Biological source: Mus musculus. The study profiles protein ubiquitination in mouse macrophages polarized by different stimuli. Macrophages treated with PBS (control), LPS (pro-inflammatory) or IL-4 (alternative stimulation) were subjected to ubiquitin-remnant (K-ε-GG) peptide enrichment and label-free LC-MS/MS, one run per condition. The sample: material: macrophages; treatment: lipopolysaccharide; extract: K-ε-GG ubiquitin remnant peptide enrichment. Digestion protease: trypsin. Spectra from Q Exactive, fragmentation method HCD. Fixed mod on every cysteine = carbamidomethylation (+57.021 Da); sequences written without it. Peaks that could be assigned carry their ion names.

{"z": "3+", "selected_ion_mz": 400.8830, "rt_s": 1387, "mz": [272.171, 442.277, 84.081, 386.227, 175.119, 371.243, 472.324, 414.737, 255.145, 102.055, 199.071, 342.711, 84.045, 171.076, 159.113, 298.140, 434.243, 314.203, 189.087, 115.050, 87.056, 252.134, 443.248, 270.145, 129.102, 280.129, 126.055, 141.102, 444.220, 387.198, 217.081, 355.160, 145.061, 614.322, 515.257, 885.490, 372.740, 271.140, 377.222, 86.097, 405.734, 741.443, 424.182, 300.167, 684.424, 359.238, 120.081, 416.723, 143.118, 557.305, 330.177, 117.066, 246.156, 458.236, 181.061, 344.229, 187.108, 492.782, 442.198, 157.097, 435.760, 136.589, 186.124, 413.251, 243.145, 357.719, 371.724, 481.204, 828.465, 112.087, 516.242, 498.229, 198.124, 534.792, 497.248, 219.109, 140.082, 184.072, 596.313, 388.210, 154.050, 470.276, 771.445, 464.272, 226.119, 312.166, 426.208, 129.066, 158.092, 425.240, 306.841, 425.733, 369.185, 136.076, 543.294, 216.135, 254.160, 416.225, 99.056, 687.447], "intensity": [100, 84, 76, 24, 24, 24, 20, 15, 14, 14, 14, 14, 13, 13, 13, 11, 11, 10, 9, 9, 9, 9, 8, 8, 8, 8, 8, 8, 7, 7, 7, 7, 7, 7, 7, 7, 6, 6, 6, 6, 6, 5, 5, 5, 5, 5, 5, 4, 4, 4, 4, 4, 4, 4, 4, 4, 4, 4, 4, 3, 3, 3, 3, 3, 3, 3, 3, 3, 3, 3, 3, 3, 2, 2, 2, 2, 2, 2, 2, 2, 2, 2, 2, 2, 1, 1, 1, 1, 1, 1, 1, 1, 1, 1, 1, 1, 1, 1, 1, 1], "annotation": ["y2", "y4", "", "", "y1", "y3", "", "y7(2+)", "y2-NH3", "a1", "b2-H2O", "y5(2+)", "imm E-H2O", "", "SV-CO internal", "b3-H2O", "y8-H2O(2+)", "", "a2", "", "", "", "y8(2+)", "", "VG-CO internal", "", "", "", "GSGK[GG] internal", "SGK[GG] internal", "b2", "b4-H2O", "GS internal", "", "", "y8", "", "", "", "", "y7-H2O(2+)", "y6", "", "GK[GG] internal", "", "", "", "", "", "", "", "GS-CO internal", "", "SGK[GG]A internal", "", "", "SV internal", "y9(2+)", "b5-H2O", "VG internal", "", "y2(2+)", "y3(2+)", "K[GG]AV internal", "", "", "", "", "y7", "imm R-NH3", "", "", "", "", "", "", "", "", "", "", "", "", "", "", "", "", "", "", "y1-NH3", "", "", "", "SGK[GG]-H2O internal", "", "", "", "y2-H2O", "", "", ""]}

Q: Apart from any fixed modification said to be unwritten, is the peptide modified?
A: Yes, this peptide carries a diglycine remnant of ubiquitin on K7.

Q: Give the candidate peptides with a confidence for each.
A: ESVGSGK[GG]AVPR
Certainty: very strong, 99%